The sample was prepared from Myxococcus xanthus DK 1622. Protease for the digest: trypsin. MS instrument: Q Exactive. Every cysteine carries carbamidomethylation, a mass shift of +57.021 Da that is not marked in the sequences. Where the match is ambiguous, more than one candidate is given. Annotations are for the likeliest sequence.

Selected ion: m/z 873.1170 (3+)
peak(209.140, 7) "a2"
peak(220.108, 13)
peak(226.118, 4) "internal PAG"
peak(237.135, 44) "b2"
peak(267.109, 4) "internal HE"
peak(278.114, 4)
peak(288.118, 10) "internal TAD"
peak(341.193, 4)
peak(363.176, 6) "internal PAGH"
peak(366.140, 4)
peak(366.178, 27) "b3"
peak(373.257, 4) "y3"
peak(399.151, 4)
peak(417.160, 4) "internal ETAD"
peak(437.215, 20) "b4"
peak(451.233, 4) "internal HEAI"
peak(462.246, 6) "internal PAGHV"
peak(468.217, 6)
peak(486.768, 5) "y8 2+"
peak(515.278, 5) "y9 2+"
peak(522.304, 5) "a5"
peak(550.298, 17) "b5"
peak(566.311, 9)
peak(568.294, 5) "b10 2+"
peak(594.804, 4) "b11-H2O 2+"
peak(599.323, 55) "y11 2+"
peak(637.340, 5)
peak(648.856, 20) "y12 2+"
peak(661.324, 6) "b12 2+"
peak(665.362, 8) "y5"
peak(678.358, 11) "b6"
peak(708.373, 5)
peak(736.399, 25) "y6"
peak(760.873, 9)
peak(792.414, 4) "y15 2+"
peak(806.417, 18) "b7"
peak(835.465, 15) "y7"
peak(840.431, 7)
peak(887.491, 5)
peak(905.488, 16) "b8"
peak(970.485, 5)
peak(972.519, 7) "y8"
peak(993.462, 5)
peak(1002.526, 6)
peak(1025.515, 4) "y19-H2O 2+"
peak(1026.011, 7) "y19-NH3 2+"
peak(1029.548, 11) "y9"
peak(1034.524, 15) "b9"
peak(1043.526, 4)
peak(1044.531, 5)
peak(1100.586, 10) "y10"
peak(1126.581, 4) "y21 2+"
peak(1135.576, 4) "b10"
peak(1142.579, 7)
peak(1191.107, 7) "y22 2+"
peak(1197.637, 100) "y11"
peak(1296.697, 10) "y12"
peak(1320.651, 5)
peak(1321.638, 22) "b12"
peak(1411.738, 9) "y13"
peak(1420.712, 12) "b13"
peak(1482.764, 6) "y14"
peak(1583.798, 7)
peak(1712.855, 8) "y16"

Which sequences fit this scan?
VHEAIQQVETADVPAGHVAYEVVR, 99%